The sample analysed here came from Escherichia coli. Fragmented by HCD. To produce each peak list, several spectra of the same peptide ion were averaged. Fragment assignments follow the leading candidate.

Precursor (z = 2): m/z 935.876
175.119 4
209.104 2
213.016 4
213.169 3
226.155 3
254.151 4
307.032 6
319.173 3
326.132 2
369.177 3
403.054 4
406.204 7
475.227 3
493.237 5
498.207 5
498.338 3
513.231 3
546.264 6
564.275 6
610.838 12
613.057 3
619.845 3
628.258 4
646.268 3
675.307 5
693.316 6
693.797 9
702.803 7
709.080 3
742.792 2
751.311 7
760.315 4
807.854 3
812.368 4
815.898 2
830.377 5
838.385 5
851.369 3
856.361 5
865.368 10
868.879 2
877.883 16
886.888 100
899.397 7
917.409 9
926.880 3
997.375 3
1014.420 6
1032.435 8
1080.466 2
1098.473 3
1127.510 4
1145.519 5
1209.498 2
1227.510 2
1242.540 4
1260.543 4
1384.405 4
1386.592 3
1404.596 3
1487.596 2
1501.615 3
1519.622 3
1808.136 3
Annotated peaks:
175.12 y1
319.17 y3
406.20 y4
493.24 y5
564.28 y6
693.32 y7
830.38 y8
917.41 y9
1032.44 y10
1145.52 y11
1260.54 y12
742.79 y14++
475.23 y5-H2O
546.26 y6-H2O
675.31 y7-H2O
812.37 y8-H2O
899.40 y9-H2O
1014.42 y10-H2O
1127.51 y11-H2O
1242.54 y12-H2O
1386.59 y14-H3PO4
693.80 y14-H3PO4++
1501.62 y15-H3PO4
751.31 y15-H3PO4++
807.85 y16-H3PO4++
851.37 y17-H3PO4++
254.15 b3-H2O
369.18 b4-H2O
513.23 b6-H3PO4
628.26 b7-H3PO4
856.36 b9-H3PO4
1080.47 b11-H3PO4
1209.50 b12-H3PO4
886.89 precursor-H3PO4++
926.88 precursor-H2O++
Ranked matches:
#1 ASIDGS[+79.9663]DLDSHEASSGSR | 80%
#2 AS[+79.9663]IDGSDLDSHEASSGSR | 15%
Protein: Protein TraG (traG, P33790) | Protein positions: 652-669 | Taxon: Escherichia coli